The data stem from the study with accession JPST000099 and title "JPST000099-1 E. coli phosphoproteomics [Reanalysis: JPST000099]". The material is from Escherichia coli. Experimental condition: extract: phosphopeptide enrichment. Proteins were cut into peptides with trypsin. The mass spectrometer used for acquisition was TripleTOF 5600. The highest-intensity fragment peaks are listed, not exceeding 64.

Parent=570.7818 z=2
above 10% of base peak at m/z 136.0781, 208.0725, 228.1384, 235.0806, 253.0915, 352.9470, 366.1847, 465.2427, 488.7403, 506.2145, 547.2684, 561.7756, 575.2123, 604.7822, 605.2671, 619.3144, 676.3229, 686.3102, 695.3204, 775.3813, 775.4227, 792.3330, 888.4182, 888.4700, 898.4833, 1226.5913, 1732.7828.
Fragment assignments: b2-H2O = 235.0806, b2 = 253.0915, b4 = 465.2427, y4 = 506.2145, p-H2O 2+ = 561.7756, y6 = 676.3229, y7 = 775.3813, y8 = 888.4700
Ranked matches: {"DHIVGLNC(cam)GR": 0.90}
Modifications: carbamidomethylation on C8; Formula: C46H77N17O15S; Calculated mass: 1139.5506 Da; Error: -1.3 ppm; Bond coverage: 4 of 9; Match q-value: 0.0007; Protein match: Malate synthase A (aceB, P08997); Location: 267-276; Neutral mass: 1139.549 Da; Stretches of unproven order: D1-H2, G5-L6, N7-R10